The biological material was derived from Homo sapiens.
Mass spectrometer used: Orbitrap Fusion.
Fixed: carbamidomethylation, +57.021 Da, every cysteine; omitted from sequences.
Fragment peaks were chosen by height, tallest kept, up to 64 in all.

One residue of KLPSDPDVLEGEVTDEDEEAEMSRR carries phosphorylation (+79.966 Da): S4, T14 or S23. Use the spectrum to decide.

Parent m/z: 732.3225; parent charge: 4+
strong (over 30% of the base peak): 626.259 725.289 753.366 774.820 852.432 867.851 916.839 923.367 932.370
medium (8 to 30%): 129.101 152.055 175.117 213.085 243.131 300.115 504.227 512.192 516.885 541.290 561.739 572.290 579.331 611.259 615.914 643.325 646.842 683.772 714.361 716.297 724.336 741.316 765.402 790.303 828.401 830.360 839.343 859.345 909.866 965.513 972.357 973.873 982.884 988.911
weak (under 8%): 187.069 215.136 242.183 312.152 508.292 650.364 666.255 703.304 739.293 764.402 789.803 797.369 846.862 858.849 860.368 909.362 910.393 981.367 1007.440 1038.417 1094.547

The peptide is KLPSDPDVLEGEVT[Phospho]DEDEEAEMSRR, with the modification on T14. It is T14, and not S23, that fits y8 2+ at 504.227, y10 2+ at 626.259 and y11 2+ at 683.772. ion(s): b7 at 753.366, b8 at 852.432 and y15 2+ at 916.839 | fits: T14 | does not fit: S4.

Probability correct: 0.99
Fragment matches: 867.851 is y15-H3PO4 2+, 852.432 is b8, 725.289 is y18 3+, 774.820 is y13-H3PO4 2+, 932.370 is y16-H3PO4 2+, 753.366 is b7, 626.259 is y10 2+, 916.839 is y15 2+, 965.513 is b9, 683.772 is y11 2+, 988.911 is y17-H3PO4 2+, 504.227 is y8 2+, 611.259 is internal-PSDPDV, 512.192 is internal-PSDPD, 541.290 is b5, 972.357 is y16-H2O 2+, 175.117 is y1, 839.343 is y14-H3PO4 2+, 300.115 is internal-PSD, 561.739 is y9 2+, 243.131 is internal-LE, 213.085 is internal-DP, 1094.547 is b10, 242.183 is b2, 215.136 is internal-LE-CO, 981.367 is y16 2+, 1007.440 is y8, 312.152 is internal-PDV, 187.069 is internal-EG